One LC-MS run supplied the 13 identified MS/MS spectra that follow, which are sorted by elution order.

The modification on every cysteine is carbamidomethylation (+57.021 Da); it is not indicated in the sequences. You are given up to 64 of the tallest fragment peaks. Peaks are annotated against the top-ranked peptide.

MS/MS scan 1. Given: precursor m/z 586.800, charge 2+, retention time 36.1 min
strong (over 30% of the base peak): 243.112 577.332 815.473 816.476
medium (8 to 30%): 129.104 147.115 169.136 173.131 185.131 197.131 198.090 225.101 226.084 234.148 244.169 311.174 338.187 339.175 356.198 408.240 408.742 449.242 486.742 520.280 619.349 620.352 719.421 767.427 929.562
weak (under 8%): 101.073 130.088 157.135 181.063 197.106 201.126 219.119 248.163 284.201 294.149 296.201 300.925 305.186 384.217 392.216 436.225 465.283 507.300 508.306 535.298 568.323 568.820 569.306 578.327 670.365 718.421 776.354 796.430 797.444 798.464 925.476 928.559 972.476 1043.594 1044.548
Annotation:
- y(1)-H2O, 129.104
- y(1)-NH3, 130.088
- y(1), 147.115
- a(2), 173.131
- b(2), 201.126
- y(9) 2+, 486.742
- y(7), 776.354
- y(9), 972.476
Possible peptides:
1) TVPVDIDNDGK (90%)
Source protein: Serine protease (CNY62_05420, A0A1D2LMJ5)
Apparently also in the isolation window: QNLPVVAGSASK (2+), giving y(2) 234.148, b(2) 243.112, y(3) 305.186, b(3) 356.198, y(4) 392.216, y(5) 449.242, y(6) 520.280, y(7) 619.349, y(8) 718.421, y(9) 815.473, y(10) 928.559

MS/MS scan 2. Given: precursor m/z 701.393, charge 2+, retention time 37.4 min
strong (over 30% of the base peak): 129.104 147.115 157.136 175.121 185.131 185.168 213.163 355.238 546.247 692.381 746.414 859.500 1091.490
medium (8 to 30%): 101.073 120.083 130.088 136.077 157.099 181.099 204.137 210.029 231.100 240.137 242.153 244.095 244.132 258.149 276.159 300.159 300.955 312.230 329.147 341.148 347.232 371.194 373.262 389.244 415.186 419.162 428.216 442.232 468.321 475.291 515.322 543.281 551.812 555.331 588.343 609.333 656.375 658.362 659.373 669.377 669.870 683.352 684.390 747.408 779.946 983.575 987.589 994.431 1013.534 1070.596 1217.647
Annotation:
- imm(Q), 101.073
- y(1)-H2O, 129.104
- y(1)-NH3, 130.088
- y(1), 147.115
- a(2), 157.136
- b(2), 185.131
- y(2)-H2O, 258.149
- y(2), 276.159
- b(3), 300.159
- internal-QIE, 371.194
- y(3), 389.244
- b(4), 415.186
- internal-AQIE, 442.232
- b(5), 543.281
- y(10) 2+, 551.812
- y(5), 588.343
- y(11) 2+, 609.333
- b(6), 656.375
- y(6), 659.373
- precursor-H2O 2+, 692.381
- y(7), 746.414
- y(8), 859.500
- y(9), 987.589
- b(10), 1013.534
- y(11), 1217.647
Possible peptides:
1) AIDDKISAAQIEK (99%)

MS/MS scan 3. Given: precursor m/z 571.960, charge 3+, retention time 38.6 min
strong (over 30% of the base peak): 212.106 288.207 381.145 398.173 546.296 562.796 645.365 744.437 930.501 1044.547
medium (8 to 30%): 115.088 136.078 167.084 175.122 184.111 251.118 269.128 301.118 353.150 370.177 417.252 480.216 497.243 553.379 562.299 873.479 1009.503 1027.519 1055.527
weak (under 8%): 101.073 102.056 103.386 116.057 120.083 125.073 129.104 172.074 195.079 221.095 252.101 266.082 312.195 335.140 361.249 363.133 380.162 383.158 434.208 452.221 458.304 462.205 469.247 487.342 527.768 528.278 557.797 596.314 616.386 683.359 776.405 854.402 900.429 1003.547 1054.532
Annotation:
- imm(Q), 101.073
- imm(E), 102.056
- imm(F), 120.083
- imm(Y), 136.078
- y(1), 175.122
- b(2), 221.095
- y(4), 487.342
- y(11)-NH3 2+, 557.797
- y(5), 616.386
- y(13) 2+, 683.359
- y(10), 1003.547
Possible peptides:
1) YGQSFQAGMGAEAIKR (90%)
Source protein: DNA-directed RNA polymerase subunit beta' (rpoC, P77839)

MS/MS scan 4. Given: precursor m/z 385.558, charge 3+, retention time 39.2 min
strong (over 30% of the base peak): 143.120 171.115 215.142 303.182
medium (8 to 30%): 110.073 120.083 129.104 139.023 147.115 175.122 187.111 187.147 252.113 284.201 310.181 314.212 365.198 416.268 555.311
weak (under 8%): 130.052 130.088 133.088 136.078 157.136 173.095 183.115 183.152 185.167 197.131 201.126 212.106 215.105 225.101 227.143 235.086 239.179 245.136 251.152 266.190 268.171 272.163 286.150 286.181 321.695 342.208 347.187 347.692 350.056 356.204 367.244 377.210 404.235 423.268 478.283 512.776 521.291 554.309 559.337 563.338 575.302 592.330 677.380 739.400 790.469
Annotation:
- imm(H), 110.073
- imm(F), 120.083
- y(1), 175.122
- y(2), 303.182
- b(3)-H2O, 347.187
- b(3), 365.198
- y(3), 416.268
- b(4), 478.283
- y(8)-NH3 2+, 512.776
- y(8) 2+, 521.291
- y(4), 563.338
- b(5)-NH3, 575.302
- b(5), 592.330
- y(5), 677.380
- b(6), 739.400
- y(6), 790.469
Possible peptides:
1) LNHINFIQR (99%)
Source protein: histidine kinase (kdpD, A0A1D2KNF9)

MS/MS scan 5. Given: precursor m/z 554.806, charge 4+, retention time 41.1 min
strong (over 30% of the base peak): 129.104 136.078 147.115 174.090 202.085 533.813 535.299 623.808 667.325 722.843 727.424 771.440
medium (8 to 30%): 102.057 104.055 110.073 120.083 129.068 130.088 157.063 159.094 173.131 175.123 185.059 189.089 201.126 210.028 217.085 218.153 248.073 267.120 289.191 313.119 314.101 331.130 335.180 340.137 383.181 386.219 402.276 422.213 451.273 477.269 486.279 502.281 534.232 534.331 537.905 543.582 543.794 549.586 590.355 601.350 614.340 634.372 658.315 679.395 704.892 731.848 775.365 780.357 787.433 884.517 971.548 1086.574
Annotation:
- imm(E), 102.057
- y(1)-H2O, 129.104
- y(1)-NH3, 130.088
- imm(Y), 136.078
- y(1), 147.115
- y(2)-NH3, 201.126
- y(2), 218.153
- y(3), 289.191
- y(4), 402.276
- b(8) 2+, 477.269
- b(9) 2+, 533.813
- b(10) 2+, 590.355
- y(6), 679.395
- b(12) 2+, 704.892
Possible peptides:
1) KTNQRPVELINDENYIAAK (90%)
Source protein: Uncharacterized protein (BTBSAS_70123, A0A1D2LG58)

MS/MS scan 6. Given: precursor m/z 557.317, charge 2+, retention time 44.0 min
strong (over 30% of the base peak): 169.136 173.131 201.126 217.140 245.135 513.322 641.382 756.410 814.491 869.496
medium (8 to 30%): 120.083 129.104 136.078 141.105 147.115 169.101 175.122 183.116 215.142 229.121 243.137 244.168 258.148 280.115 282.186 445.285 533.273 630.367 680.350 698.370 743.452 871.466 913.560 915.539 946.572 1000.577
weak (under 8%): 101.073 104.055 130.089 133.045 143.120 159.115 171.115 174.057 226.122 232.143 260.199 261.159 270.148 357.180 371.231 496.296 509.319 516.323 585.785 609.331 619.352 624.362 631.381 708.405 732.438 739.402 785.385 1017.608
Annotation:
- imm(Q), 101.073
- imm(M), 104.055
- y(1), 175.122
- a(2), 217.140
- b(2), 245.135
- internal-LDQ, 357.180
- y(4)-NH3, 496.296
- y(4), 513.322
- y(5)-NH3, 624.362
- y(5), 641.382
- b(6)-H2O, 680.350
- b(6), 698.370
- y(6), 756.410
- y(7), 869.496
Possible peptides:
1) LMLDQPQIR (99%)

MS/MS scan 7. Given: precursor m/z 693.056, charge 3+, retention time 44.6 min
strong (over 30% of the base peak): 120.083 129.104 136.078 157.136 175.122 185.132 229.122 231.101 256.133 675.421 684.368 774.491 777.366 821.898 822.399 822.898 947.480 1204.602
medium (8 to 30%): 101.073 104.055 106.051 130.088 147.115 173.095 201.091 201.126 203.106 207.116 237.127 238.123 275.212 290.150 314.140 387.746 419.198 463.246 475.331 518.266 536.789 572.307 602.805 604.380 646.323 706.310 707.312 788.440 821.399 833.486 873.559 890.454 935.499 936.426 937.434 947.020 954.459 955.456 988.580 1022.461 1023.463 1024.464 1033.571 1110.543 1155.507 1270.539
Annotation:
- imm(Q), 101.073
- imm(F), 120.083
- y(1)-H2O, 129.104
- y(1)-NH3, 130.088
- y(1), 147.115
- a(2), 157.136
- b(2), 185.132
- y(2), 275.212
- y(7) 2+, 387.746
- b(9)-NH3 2+, 463.246
- y(4), 475.331
- b(11) 2+, 602.805
- y(5), 604.380
- y(7), 774.491
- y(8), 873.559
- y(17) 2+, 947.020
- y(9), 988.580
- b(11), 1204.602
Possible peptides:
1) ALEQVKGESFDVVAETVKK (90%)
Source protein: UPF0210 protein BTBSAS_10170 (BTBSAS_10170, A0A1D2KX52)

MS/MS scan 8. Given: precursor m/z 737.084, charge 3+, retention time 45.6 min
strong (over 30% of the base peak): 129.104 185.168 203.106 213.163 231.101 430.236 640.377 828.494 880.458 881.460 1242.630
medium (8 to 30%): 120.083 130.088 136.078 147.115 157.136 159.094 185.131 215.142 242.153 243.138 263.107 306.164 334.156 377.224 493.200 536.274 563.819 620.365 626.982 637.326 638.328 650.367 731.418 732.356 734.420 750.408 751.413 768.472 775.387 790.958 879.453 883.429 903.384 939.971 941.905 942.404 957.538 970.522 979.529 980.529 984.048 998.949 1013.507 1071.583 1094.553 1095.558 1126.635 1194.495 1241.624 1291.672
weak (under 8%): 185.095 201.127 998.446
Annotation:
- y(1)-H2O, 129.104
- y(1)-NH3, 130.088
- y(1), 147.115
- a(2), 215.142
- b(2), 243.138
- b(5)-H2O 2+, 306.164
- y(4), 430.236
- y(11) 2+, 563.819
- y(12) 2+, 620.365
- y(6), 640.377
- y(14) 2+, 734.420
- y(7), 768.472
- y(15) 2+, 790.958
- b(8), 970.522
- y(18) 2+, 984.048
- y(11), 1126.635
Possible peptides:
1) LEEEKIVEIGSDVKPLPGEK (90%)
Source protein: Dihydroorotase (pyrC, A0A1D2LDK1)
Apparently also in the isolation window: TEFDVELTSAGSSK (2+), giving b(2) 231.101, b(4) 493.200, y(6) 536.274, y(7) 637.326, y(8) 750.408, y(9) 879.453

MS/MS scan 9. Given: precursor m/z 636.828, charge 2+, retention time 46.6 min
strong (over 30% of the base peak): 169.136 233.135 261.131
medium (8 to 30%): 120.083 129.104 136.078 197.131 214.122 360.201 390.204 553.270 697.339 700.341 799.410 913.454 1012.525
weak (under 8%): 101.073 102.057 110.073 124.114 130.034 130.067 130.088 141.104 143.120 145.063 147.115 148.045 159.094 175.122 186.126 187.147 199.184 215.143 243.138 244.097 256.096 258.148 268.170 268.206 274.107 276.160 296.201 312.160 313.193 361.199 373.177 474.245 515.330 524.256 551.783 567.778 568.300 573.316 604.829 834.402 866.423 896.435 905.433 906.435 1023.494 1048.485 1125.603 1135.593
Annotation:
- imm(E), 102.057
- imm(F), 120.083
- y(1)-H2O, 129.104
- y(1)-NH3, 130.088
- imm(Y), 136.078
- y(1), 147.115
- internal-VN-CO, 186.126
- b(2)-CH4SO, 197.131
- internal-VN, 214.122
- a(2), 233.135
- internal-NE, 244.097
- y(2)-H2O, 258.148
- b(2), 261.131
- y(2), 276.160
- b(3)-CH4SO, 296.201
- internal-VNV, 313.193
- b(3), 360.201
- y(3)-NH3, 373.177
- y(3), 390.204
- b(4), 474.245
- internal-NVFY, 524.256
- y(4), 553.270
- b(5), 573.316
- precursor-CH4SO 2+, 604.829
- y(5), 700.341
- y(6), 799.410
- b(7)-NH3, 866.423
- y(7)-NH3, 896.435
- y(7), 913.454
- y(8), 1012.525
- y(9), 1125.603
Possible peptides:
1) M[Oxidation]IVNVFYNEK (99%)

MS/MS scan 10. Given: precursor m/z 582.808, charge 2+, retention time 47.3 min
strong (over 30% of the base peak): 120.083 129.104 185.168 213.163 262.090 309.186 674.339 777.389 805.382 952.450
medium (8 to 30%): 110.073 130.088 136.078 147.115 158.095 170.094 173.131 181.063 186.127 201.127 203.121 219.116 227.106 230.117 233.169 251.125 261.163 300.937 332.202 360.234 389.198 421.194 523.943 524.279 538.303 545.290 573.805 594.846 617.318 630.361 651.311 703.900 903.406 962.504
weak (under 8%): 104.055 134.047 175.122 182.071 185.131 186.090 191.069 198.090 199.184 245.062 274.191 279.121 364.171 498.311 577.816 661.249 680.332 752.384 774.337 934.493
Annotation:
- imm(M), 104.055
- imm(F), 120.083
- y(1)-H2O, 129.104
- y(1)-NH3, 130.088
- y(1), 147.115
- a(2), 185.168
- y(2)-H2O, 186.127
- b(2), 213.163
- internal-IF-CO, 233.169
- internal-FM-CO, 251.125
- internal-IF, 261.163
- internal-FM, 279.121
- b(3), 360.234
- y(3), 364.171
- y(4), 421.194
- precursor-H2O 2+, 573.805
- y(6), 617.318
- y(7), 674.339
- y(8), 805.382
- y(9), 952.450
Possible peptides:
1) VIFMGPVGCGK (99%)
Source protein: Ethanolamine utilization protein EutP (eutP, A0A1D2LYJ3)

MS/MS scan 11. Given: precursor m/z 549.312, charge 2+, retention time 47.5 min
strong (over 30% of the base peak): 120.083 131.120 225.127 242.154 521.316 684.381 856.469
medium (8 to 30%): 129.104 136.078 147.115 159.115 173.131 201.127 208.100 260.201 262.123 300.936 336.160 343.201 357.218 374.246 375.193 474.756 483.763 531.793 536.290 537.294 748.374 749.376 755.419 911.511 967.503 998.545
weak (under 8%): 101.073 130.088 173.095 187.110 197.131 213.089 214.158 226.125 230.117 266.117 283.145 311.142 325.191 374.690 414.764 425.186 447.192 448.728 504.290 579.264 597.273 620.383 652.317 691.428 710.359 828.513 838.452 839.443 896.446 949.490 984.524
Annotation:
- imm(Q), 101.073
- imm(F), 120.083
- y(1)-H2O, 129.104
- y(1)-NH3, 130.088
- imm(Y), 136.078
- y(1), 147.115
- internal-TA, 173.095
- a(2), 214.158
- b(2)-NH3, 225.127
- internal-QT, 230.117
- b(2), 242.154
- y(2), 260.201
- internal-FN, 262.123
- internal-YF, 311.142
- b(3)-H2O, 325.191
- internal-TAY, 336.160
- b(3), 343.201
- y(3)-NH3, 357.218
- y(3), 374.246
- internal-YFN, 425.186
- y(8)-H2O 2+, 483.763
- y(4)-NH3, 504.290
- y(4), 521.316
- y(5), 684.381
- y(6), 755.419
- y(7)-H2O, 838.452
- y(7)-NH3, 839.443
- y(7), 856.469
- y(8)-NH3, 967.503
- y(8), 984.524
Possible peptides:
1) LQTAYFNLK (99%)
Source protein: Cysteine--tRNA ligase (cysS, A0A1D2LV38)
Apparently also in the isolation window: VSGYAVNFIK (2+), giving b(2) 187.110, y(5) 620.383, y(6) 691.428, y(8) 911.511, y(9) 998.545

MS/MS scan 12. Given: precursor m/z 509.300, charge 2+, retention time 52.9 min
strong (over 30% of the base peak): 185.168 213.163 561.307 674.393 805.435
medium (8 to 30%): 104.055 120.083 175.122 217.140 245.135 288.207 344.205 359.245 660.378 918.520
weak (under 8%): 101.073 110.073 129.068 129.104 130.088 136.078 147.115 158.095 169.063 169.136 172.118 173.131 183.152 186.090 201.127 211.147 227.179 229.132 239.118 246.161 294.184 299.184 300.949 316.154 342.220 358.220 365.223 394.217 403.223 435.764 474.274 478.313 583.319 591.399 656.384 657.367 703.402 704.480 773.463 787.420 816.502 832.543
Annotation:
- imm(M), 104.055
- y(1)-NH3, 158.095
- internal-LS-CO, 173.131
- y(1), 175.122
- a(2), 185.168
- internal-LS, 201.127
- b(2), 213.163
- internal-LM-CO, 217.140
- y(2)-NH3, 229.132
- internal-LM, 245.135
- y(2), 246.161
- internal-LSD, 316.154
- y(3)-NH3, 342.220
- b(3), 344.205
- internal-LML, 358.220
- y(3), 359.245
- y(7)-H2O 2+, 394.217
- y(7) 2+, 403.223
- y(4), 474.274
- y(5), 561.307
- y(6)-H2O, 656.384
- y(6)-NH3, 657.367
- y(6), 674.393
- y(7)-H2O, 787.420
- y(7), 805.435
- y(8), 918.520
Possible peptides:
1) VLMLSDLAR (99%)
Source protein: Fe-S cluster assembly protein SufD (sufD, A0A1D2LDN5)

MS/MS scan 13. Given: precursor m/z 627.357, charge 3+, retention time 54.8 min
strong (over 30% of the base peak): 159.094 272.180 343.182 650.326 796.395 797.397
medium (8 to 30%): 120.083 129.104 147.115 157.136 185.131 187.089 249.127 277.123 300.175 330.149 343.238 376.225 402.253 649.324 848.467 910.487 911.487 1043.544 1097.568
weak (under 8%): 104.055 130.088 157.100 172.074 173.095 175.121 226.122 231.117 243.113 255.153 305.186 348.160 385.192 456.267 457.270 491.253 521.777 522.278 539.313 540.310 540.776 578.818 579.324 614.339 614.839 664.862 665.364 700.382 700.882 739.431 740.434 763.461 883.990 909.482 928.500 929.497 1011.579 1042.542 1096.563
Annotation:
- y(1)-H2O, 129.104
- y(1)-NH3, 130.088
- y(1), 147.115
- a(2), 157.136
- imm(W), 159.094
- b(2), 185.131
- y(5) 2+, 272.180
- y(3), 343.238
- y(15) 2+, 848.467
- y(16) 2+, 883.990
Possible peptides:
1) LASSGEWDKLLHSIPVK (90%)
Source protein: Mannose-6-phosphate isomerase (manA, A0A1D2LZA3)
Apparently also in the isolation window: EFAMATALNGMSLHGGLR (3+), giving y(1) 175.121, b(2) 277.123, b(3) 348.160, y(4) 402.253, y(5) 539.313, y(7) 739.431

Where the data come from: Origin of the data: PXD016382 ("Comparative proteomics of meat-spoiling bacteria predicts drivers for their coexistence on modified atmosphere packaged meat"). The sample: material: bacterial cells; medium: meat simulation medium; time: exponential growth phase. Proteolysis: trypsin. MS2 spectra: HCD, acquired on Q Exactive HF-X.